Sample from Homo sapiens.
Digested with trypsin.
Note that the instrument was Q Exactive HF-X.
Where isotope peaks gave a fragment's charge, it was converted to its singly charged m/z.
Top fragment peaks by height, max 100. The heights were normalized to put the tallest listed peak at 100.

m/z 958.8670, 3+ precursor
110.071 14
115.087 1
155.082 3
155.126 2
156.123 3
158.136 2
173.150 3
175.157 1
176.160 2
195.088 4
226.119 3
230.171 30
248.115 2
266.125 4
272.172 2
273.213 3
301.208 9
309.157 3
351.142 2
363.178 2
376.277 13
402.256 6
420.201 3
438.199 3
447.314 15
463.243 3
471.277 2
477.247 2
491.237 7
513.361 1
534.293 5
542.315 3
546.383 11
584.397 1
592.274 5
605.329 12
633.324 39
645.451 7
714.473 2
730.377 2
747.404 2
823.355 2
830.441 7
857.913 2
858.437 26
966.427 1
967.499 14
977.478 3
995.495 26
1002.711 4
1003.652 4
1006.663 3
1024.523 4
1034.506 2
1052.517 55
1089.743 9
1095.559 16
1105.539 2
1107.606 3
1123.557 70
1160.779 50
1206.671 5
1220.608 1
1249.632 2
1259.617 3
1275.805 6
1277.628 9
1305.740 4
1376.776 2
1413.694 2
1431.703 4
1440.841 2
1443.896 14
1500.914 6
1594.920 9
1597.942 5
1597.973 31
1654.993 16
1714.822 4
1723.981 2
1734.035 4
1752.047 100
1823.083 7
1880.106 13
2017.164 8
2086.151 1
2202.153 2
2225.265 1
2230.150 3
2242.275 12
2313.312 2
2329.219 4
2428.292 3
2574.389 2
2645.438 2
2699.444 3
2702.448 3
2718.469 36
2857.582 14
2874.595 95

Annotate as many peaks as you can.
  376.277 y1+ +K[TMT6plex]
  447.314 y2+ +A
  546.383 y3+ +V
  645.451 y4+ +V
  1002.711 y5+ +K[TMT6plex]
  1089.743 y6+ +S
  1160.779 y7+ +A
  1275.805 y8+ +D
  1443.896 y10+ +PA
  1500.914 y11+ +G
  1597.973 y12+ +P
  1654.993 y13+ +G
  1752.047 y14+ +P
  1823.083 y15+ +A
  1880.106 y16+ +G
  2017.164 y17+ +H
  2242.275 y19+ +PQ
  2313.312 y20+ +A
  2574.389 y22+ +TC[Carbamidomethyl]
  301.208 b1+ +[TMT6plex]-A
  402.256 b2+ +T
  633.324 b4+ +C[Carbamidomethyl]A
  730.377 b5+ +P
  858.437 b6+ +Q
  995.495 b7+ +H
  1052.517 b8+ +G
  1123.557 b9+ +A
  1220.608 b10+ +P
  1277.628 b11+ +G
  1431.703 b13+ +PG
  1714.822 b16+ +PAD
  857.913 b16++
  2230.150 b19+ +ASK[TMT6plex]
  2329.219 b20+ +V
  2428.292 b21+ +V
  1734.035 y14-H2O+
  2225.265 y19-NH3+
  977.478 b7-H2O+
  1034.506 b8-H2O+
  1105.539 b9-H2O+
  1259.617 b11-H2O+
  1413.694 b13-H2O+
  273.213 a1+
  534.293 a3+
  605.329 a4+
  830.441 a6+
  967.499 a7+
  1024.523 a8+
  1095.559 a9+
  1249.632 a11+
  2202.153 a19+
  2874.595 parent+
  155.082 PG internal
  195.088 HG internal
  226.119 PQ internal
  266.125 QH internal
  309.157 PGPG internal
  363.178 PQH internal
  420.201 PQHG internal
  438.199 PGPAD internal
  477.247 PGPGPA internal
  491.237 PQHGA internal
  110.071 immonium H
  230.171 tag ion

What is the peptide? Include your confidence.
[TMT6plex]-ATC[Carbamidomethyl]APQHGAPGPGPADASK[TMT6plex]VVAK[TMT6plex] - almost certain, 99%

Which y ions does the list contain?
y1, y2, y3, y4, y5, y6, y7, y8, y10, y11, y12, y13, y14, y15, y16, y17, y19, y20 and y22.